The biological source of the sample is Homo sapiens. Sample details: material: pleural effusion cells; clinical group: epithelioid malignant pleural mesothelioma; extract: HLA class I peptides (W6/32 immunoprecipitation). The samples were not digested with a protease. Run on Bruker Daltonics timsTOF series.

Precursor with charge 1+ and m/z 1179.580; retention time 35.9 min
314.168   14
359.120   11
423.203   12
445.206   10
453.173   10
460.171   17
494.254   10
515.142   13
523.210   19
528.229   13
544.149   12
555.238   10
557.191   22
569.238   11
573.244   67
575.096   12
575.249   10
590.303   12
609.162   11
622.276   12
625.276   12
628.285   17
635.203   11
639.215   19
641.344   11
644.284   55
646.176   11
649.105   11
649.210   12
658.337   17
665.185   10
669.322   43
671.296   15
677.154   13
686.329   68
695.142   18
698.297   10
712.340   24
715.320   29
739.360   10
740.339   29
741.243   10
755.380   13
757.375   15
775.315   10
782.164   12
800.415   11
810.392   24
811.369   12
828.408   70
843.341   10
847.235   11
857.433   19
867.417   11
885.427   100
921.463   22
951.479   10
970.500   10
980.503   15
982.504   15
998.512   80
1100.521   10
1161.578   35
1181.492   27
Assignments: y5 494.254 | b4 445.206 | b5 573.244 | b6 686.329 | b7 757.375 | b8 828.408 | b9 885.427 | b10 998.512 | b5-H2O 555.238 | b6-NH3 669.322 | b7-H2O 739.360 | b7-NH3 740.339 | b8-H2O 810.392 | b8-NH3 811.369 | b9-H2O 867.417 | b10-H2O 980.503 | a6 658.337 | a8 800.415 | a9 857.433 | precursor-H2O 1161.578 | int(DDQ) 359.120 | int(TDDQ) 460.171
Candidate peptides:
- LTDDQIAAGLY | very high
Modified residues: none
Matched intensity: 52%
Taxon: Homo sapiens